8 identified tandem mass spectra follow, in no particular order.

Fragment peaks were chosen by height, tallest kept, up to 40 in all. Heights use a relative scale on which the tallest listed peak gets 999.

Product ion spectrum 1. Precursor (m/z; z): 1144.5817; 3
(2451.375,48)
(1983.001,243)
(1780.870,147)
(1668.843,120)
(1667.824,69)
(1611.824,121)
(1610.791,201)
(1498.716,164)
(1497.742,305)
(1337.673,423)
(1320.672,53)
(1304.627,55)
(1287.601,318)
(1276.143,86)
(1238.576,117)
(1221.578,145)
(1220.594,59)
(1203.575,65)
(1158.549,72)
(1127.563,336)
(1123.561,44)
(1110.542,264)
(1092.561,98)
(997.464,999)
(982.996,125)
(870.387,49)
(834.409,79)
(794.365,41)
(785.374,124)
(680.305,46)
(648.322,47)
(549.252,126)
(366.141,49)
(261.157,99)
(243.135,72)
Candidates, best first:
1. [Gln->pyro-Glu]-QYLEYLHLDEPIIGLNSLVQIPDHVTEDGK	90%
Annotation:
mz,ion
243.135,int. LE
549.252,y5
648.322,y6
680.305,b5
785.374,y7
834.409,b14(2+)
982.996,b17-NH3(2+)
997.464,y9
1110.542,y10
1158.549,b9
1220.594,y11-H2O
1221.578,y11-NH3
1287.601,b10
1337.673,y12
1497.742,b12
1610.791,b13
1667.824,b14

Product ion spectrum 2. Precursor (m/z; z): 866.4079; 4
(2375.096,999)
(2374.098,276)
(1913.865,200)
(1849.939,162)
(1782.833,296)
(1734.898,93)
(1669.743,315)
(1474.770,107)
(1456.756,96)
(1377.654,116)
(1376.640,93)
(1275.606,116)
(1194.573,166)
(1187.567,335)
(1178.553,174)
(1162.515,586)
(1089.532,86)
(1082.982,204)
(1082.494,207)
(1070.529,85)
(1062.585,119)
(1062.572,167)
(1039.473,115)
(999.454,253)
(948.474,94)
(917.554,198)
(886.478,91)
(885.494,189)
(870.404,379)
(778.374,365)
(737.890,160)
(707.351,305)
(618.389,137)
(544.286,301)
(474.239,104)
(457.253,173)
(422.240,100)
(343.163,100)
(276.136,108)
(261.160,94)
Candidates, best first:
1. DNLTAFQEAVPLSYMISADMAHAAHPNYQEK	90%
Annotation:
mz,ion
343.163,b3
778.374,y6
1082.494,y19(2+)
1089.532,b10
1178.553,y21-H2O(2+)
1187.567,y21(2+)
1194.573,y10
1669.743,y15
1782.833,y16
1913.865,y17
2374.098,y21

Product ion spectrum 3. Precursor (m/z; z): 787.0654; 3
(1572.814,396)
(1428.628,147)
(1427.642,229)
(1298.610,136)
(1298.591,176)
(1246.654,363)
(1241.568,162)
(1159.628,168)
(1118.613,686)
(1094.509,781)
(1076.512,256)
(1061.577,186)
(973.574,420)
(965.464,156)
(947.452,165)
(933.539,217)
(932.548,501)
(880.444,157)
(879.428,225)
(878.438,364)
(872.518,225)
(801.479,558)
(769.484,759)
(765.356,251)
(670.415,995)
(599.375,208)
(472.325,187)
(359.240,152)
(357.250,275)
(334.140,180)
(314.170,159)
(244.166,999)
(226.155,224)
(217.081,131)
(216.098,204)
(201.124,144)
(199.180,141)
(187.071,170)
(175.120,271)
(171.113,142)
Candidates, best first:
1. DPVTHSQLSEFGEYVAEILPK	99%
Annotation:
mz,ion
171.113,int. VA
187.071,int. GE
201.124,int. VT
216.098,int. SQ
217.081,int. SE
226.155,y2-H2O
244.166,y2
314.170,int. AEI
334.140,int. EFG
357.250,y3
599.375,y5
670.415,y6
765.356,b7
769.484,y7
878.438,b8
932.548,y8
947.452,b9-H2O
965.464,b9
1061.577,y9
1076.512,b10-H2O
1094.509,b10
1118.613,y10
1241.568,b11
1298.610,b12
1427.642,b13

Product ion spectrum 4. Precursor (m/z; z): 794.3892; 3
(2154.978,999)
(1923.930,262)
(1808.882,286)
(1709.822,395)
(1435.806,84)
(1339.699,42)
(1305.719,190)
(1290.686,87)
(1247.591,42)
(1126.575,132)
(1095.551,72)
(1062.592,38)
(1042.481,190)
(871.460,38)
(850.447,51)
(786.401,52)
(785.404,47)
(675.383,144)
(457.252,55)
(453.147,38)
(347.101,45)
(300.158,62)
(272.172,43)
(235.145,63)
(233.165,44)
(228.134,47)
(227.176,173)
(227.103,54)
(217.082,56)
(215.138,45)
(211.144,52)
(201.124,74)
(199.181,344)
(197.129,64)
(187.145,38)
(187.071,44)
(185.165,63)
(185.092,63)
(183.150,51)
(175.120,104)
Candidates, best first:
1. LIAC[Carbamidomethyl]DVC[Carbamidomethyl]EDFINIGRPFWR	90%
Annotation:
mz,ion
175.120,y1
199.181,a2
227.176,b2
228.134,int. IN
347.101,int. AC[Carbamidomethyl]D
1042.481,y16(2+)
1305.719,y10
1709.822,y13
1808.882,y14
1923.930,y15
2154.978,y17

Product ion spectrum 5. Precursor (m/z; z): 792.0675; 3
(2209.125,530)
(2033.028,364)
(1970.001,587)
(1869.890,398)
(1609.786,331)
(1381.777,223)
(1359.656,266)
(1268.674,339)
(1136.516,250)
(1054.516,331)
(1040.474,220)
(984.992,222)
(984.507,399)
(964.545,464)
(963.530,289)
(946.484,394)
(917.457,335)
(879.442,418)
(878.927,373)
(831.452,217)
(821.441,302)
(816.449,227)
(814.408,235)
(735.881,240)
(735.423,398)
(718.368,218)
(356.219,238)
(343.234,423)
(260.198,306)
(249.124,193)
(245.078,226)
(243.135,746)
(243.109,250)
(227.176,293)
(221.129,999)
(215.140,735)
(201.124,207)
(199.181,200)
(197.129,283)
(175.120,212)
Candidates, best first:
1. LELYVFGLGNDVHAEDINDLK	90%
Annotation:
mz,ion
215.140,a2
243.135,b2
260.198,y2
356.219,b3
878.927,y16(2+)
917.457,y8
1054.516,y9
1609.786,y15

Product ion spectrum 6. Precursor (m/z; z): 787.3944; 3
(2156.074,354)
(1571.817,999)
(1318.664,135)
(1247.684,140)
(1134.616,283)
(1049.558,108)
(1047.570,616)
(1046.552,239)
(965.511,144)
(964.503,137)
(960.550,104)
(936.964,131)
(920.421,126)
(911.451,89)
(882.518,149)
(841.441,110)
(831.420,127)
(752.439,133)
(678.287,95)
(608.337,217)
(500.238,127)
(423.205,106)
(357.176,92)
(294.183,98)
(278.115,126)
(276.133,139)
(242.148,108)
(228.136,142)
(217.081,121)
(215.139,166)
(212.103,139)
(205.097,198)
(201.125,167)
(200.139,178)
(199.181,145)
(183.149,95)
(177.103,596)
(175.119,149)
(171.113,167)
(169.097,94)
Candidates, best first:
1. GFGNIDGEHWLGLENIYNLAK	90%
Annotation:
mz,ion
177.103,a2
200.139,y2-H2O
201.125,y2-NH3
205.097,b2
357.176,int. LEN
608.337,y5
841.441,y14-H2O(2+)
964.503,y8
965.511,y8+i
1134.616,y10
1247.684,y11
2156.074,y19

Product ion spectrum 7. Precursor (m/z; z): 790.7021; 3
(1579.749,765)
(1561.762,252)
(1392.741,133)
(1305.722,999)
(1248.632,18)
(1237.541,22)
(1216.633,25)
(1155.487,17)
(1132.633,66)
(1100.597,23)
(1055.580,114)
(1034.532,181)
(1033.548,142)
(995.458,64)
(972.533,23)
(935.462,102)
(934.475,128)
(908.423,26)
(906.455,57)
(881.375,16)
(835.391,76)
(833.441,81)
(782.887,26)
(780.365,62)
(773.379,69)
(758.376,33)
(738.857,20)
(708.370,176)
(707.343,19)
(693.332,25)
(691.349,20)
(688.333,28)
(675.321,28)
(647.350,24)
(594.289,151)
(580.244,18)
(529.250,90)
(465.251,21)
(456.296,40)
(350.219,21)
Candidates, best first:
1. SVLRPSQFGGADC[Carbamidomethyl]SQSLM[Oxidation]EER	90%
Annotation:
mz,ion
456.296,b4
580.244,y4
675.321,y5-H2O
688.333,b13(2+)
693.332,y5
780.365,y6
908.423,y7
972.533,b9
995.458,y8
1100.597,b11
1155.487,y9

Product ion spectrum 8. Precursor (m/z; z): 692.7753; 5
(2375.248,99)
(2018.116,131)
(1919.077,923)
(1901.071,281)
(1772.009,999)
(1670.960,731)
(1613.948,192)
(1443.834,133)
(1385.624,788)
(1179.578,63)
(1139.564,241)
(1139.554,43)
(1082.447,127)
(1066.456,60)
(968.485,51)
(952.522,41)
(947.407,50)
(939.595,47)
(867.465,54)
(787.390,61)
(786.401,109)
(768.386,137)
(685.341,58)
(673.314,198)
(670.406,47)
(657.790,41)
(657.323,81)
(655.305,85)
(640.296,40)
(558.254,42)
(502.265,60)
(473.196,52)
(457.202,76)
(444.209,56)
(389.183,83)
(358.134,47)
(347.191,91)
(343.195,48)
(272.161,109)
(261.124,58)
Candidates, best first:
1. SIAAGGTDIVTVDGANVFTGGLNNYLLRPIIAEK	90%
Annotation:
mz,ion
272.161,b3
343.195,b4
347.191,y3
358.134,int. DGAN
655.305,b8-H2O
670.406,y6
673.314,b8
768.386,b9-H2O
786.401,b9
867.465,b10-H2O
939.595,y8
1443.834,y12
1613.948,y14
1670.960,y15
1772.009,y16
1901.071,y17-H2O
1919.077,y17
2018.116,y18
2375.248,y22

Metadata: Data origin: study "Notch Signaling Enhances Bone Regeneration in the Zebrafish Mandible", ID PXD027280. The sample is from Danio rerio. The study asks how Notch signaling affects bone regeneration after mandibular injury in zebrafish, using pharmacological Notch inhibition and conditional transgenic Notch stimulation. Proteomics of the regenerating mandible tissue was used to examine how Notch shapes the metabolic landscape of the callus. For digestion, trypsin was used. These spectra were measured on Q Exactive HF. Note that fragments of known charge are reported as if singly charged.